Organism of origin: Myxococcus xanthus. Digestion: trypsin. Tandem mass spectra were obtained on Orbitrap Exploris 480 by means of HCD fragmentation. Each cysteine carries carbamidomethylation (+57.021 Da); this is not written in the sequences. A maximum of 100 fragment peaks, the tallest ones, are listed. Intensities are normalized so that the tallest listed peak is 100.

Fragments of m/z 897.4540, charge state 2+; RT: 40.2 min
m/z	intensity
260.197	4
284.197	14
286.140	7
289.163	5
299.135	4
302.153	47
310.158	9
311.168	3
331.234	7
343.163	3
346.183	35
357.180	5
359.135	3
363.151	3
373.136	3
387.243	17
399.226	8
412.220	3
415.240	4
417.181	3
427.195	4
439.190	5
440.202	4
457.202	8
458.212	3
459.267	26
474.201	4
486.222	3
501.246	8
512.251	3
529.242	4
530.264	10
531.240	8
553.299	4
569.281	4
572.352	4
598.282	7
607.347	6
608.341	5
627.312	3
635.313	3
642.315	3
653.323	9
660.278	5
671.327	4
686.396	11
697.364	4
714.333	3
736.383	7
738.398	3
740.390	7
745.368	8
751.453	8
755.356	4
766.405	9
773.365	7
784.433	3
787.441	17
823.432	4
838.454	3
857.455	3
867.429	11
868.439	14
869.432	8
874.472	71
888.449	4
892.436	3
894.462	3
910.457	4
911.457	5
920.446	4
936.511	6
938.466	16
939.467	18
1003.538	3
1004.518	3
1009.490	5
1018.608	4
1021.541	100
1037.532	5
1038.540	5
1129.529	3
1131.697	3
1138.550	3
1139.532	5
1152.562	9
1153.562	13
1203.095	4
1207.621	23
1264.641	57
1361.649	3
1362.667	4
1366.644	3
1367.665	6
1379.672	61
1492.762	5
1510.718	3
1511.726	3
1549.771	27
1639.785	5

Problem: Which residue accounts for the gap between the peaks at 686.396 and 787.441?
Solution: The difference is 101.045, which corresponds to threonine (T), residue mass 101.048.

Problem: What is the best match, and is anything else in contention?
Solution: MLGLDGWFSTNILGNR (confident, 99%)

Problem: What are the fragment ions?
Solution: 284.197 int. LGL; 286.140 int. GLD; 289.163 y2; 302.153 b3; 343.163 int. GLDG; 346.183 y3; 359.135 int. DGW; 387.243 a4; 399.226 int. LGLD; 415.240 b4; 459.267 y4; 512.251 b5-H2O; 530.264 b5; 569.281 b6-H2O; 572.352 y5; 686.396 y6; 745.368 a7; 755.356 b7-H2O; 773.365 b7; 787.441 y7; 857.455 y8-NH3; 874.472 y8; 888.449 precursor-H2O^2+; 1003.538 y9-H2O; 1004.518 y9-NH3; 1021.541 y9; 1207.621 y10; 1264.641 y11; 1361.649 y12-H2O; 1379.672 y12; 1492.762 y13; 1549.771 y14

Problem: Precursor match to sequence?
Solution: The calculated m/z equals 897.4538; accordingly, the error equals +0.2 ppm.

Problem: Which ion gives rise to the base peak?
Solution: The peak at m/z 1021.541 belongs to y9, i.e. the last 9 residues (FSTNILGNR), charge 1+.

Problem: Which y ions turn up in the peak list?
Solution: y2, y3, y4, y5, y6, y7, y8, y9, y10, y11, y12, y13 and y14.

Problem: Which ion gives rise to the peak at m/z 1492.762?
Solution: For m/z 1492.762, the assignment is y13: the last 13 residues (LDGWFSTNILGNR), charge 1+.